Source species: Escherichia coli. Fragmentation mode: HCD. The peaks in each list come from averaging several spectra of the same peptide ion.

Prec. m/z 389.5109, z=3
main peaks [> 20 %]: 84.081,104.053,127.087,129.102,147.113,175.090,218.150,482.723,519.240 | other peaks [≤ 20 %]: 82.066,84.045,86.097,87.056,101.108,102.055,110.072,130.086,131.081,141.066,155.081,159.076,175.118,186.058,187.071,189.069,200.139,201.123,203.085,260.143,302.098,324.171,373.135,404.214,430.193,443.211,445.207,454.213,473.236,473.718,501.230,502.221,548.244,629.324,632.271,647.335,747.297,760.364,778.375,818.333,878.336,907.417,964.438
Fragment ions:
y1: 147.113
y2: 218.150
y4: 404.214
y5: 519.240
y6: 647.335
y6 2+: 324.171
y7: 778.375
y8: 907.417
y8 2+: 454.213
y9: 964.438
y9 2+: 482.723
y10 2+: 548.244
b2: 203.085
y1-H2O: 129.102
y1-NH3: 130.086
y2-H2O: 200.139
y2-NH3: 201.123
y5-H2O: 501.230
y6-H2O: 629.324
y7-H2O: 760.364
y8-H2O 2+: 445.207
y9-H2O 2+: 473.718
a2: 175.090
internal-GE-CO: 159.076
internal-GE: 187.071
internal-MG: 189.069
internal-MK: 260.143
internal-N[Deamidated]GE: 302.098
internal-N[Deamidated]GEA: 373.135
internal-KN[Deamidated]GE: 430.193
imm E-H2O: 84.045
imm K-NH3: 84.081
imm K: 101.108
imm E: 102.055
imm M: 104.053
Rank 1: AMGEMKN[Deamidated]GEAK
Estimated probability: 99%
Mods: deamidation on N7; Chemical formula: C46H79N13O18S2; Backbone bonds with an ion: 9 of 10; Protein match: Pole-localizer protein TmaR (tmaR, P0A8M6); Protein positions: 99-109